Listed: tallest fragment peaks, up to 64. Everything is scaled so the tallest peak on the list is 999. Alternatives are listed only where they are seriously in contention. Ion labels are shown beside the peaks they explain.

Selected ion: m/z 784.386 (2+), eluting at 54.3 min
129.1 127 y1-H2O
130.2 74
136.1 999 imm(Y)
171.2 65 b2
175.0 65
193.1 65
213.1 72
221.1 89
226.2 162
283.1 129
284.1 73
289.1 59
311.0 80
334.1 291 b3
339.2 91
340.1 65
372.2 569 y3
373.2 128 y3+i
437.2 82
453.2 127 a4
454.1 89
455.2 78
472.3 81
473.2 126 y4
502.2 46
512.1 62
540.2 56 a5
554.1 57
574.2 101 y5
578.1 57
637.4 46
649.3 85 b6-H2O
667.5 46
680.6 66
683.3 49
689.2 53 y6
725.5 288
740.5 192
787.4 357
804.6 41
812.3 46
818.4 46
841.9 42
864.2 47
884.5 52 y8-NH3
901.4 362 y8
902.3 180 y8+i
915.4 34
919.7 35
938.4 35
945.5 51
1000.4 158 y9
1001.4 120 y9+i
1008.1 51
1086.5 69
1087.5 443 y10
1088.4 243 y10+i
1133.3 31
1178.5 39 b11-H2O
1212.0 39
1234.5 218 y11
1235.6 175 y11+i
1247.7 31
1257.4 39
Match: LGYFSVDPDTTPQK
How sure: high
Mods: none; Molecular formula: C71H106N16O24; Share of listed intensity explained: 59%; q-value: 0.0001; Measured neutral mass: 1566.757 Da; Order taken from the database: L1-G2, D7-P8, P12-K14

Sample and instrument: The sample originates from Xenopus laevis. Sample conditions: material: egg extract; extract: biotinylated H3.3 N-terminal tail peptide pull-down, streptavidin beads. The digestion used trypsin. Instrument: Orbitrap Fusion; fragmentation: HCD. Fragment tolerance: 0.5 m/z.